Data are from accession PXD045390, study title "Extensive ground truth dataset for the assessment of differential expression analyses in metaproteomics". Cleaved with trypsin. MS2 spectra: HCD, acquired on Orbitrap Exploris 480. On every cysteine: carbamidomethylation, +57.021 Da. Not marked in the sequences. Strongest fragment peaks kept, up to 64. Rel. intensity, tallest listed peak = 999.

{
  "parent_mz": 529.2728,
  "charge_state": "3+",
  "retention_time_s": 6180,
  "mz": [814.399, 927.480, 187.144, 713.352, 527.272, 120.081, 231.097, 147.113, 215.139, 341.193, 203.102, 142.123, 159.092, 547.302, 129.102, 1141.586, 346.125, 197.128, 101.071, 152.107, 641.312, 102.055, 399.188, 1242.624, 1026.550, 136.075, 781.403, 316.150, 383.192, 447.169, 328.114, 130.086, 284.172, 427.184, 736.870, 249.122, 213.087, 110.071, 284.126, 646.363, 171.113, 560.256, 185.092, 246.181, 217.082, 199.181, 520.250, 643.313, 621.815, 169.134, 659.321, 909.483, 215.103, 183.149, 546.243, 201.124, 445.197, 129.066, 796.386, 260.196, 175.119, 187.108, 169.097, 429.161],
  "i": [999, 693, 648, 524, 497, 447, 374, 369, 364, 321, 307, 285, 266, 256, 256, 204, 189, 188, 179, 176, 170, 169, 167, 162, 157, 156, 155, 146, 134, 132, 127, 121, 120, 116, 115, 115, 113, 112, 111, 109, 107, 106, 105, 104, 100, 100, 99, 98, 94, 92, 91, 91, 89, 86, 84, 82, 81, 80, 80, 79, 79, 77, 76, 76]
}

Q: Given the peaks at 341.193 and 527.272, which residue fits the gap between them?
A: Gap of 186.079 observed, consistent with residue mass 186.079 for tryptophan (W).

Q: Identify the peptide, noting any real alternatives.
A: LTETDVLTWWGHK [near certain, 99%]

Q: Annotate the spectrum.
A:
y6+	814.399
y7+	927.480
a2+	187.144
y5+	713.352
y4+	527.272
int TE	231.097
y1+	147.113
b2+	215.139
y3+	341.193
int TE-CO	203.102
imm. W	159.092
y1-H2O+	129.102
y9+	1141.586
int ETD	346.125
b2-H2O+	197.128
b6-H2O+	641.312
imm. E	102.055
y6-NH3++	399.188
y10+	1242.624
y8+	1026.550
int TDV	316.150
int TETD	447.169
int ETD-H2O	328.114
y1-NH3+	130.086
y2+	284.172
int TE-H2O	213.087
imm. H	110.071
b5+	560.256
int TD	217.082
y10++	621.815
b6+	659.321
int DV	215.103
y6-H2O+	796.386
int DV-CO	187.108

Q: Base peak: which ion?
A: That peak, m/z 814.399, is y6+: the last 6 residues (TWWGHK), charge 1+.

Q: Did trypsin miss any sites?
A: No site was missed.

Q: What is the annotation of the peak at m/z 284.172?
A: m/z: 284.172 | Ion: y2+ | Description: the last 2 residues (HK), charge 1+